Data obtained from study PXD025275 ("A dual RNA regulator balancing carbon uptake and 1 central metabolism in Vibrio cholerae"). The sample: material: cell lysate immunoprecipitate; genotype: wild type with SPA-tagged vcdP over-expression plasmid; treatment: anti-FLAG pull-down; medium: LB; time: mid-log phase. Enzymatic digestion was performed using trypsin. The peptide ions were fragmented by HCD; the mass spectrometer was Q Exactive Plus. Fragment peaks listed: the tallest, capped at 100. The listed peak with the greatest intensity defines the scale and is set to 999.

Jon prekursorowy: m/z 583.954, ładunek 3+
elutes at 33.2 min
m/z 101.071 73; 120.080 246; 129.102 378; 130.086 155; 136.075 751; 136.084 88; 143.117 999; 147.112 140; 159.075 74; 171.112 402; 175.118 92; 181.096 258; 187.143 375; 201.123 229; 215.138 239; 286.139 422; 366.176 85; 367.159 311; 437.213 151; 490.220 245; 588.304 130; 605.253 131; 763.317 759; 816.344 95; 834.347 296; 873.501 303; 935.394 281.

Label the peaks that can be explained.
- a2+, 143.12
- GT internal, 159.08
- b2+, 171.11
- y1+, 175.12
- y3++, 181.10
- IT-CO internal, 187.14
- IT internal, 215.14
- b3+, 286.14
- y4+, 490.22
- y5+, 605.25
- y7+, 763.32
- y8-H2O+, 816.34
- y8+, 834.35
- y9+, 935.39

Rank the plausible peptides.
GLDITITTTAGTDEEGR
Confidence: confident
Alternatives: none found

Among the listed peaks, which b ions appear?
b2 and b3.